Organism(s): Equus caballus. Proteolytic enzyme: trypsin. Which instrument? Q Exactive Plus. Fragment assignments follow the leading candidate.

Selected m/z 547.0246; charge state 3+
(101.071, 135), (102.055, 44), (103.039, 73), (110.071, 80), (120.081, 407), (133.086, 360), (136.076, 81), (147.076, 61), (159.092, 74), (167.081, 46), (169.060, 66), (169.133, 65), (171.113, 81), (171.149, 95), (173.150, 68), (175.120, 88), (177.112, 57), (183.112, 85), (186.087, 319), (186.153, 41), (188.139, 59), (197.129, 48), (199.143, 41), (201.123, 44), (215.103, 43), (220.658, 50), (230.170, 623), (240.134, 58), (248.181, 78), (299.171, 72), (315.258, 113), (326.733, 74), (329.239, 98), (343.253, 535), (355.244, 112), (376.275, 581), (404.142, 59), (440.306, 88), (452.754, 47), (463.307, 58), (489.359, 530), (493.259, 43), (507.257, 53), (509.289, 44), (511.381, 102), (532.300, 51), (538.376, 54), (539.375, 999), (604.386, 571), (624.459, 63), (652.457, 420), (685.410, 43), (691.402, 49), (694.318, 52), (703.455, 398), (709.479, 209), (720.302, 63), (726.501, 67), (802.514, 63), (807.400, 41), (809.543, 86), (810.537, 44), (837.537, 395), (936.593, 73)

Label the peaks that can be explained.
376.28 [y1+] | 489.36 [y2+] | 604.39 [y3+] | 703.46 [y4+] | 802.51 [y5+] | 343.25 [b1+] | 440.31 [b2+] | 539.38 [b3+] | 652.46 [b4+] | 709.48 [b5+] | 837.54 [b6+] | 315.26 [a1+] | 511.38 [a3+] | 624.46 [a4+] | 809.54 [a6+] | 169.13 [internal PV-CO] | 171.11 [internal IG] | 171.15 [internal VV-CO] | 186.09 [internal GQ] | 197.13 [internal PV] | 199.14 [internal VV] | 215.10 [internal VD] | 299.17 [internal IGQ] | 101.07 [Imm-Q] | 230.17 [whole tag]

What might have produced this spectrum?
{"[TMT6plex]-LPVIGQVVDLK[TMT6plex]": 0.99}

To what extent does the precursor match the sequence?
With a calculated m/z of 547.0235, the error comes to +2.1 ppm.

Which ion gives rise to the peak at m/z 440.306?
m/z 440.306 = b2+; the first 2 residues (LP), charge 1+.